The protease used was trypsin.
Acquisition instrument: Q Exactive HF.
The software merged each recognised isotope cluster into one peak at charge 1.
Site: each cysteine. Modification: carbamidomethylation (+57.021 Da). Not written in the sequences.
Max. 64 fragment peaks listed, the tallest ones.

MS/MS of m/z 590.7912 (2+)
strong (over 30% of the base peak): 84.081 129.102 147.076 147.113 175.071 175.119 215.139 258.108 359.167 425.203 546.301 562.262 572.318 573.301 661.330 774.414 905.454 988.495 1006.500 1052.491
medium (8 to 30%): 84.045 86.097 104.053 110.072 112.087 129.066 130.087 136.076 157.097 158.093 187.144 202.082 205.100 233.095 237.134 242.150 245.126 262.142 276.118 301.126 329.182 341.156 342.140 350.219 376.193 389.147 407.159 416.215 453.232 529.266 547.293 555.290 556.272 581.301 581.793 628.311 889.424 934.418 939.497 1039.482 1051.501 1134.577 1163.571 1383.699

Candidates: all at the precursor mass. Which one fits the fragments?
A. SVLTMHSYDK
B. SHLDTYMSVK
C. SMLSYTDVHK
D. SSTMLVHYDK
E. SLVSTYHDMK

D, which is SSTMLVHYDK.

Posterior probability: 90%
Assigned peaks:
147.11,y1
262.14,y2
425.20,y3
562.26,y4
661.33,y5
774.41,y6
905.45,y7
453.23,y7++
1006.50,y8
175.07,b2
276.12,b3
407.16,b4
129.10,y1-H2O
130.09,y1-NH3
988.50,y8-H2O
258.11,b3-H2O
389.15,b4-H2O
147.08,a2
205.10,int TM-CO
233.10,int TM
237.13,int VH
350.22,int LVH
84.08,imm(K-NH3)
86.10,imm(L/I)
104.05,imm(M)
110.07,imm(H)
136.08,imm(Y)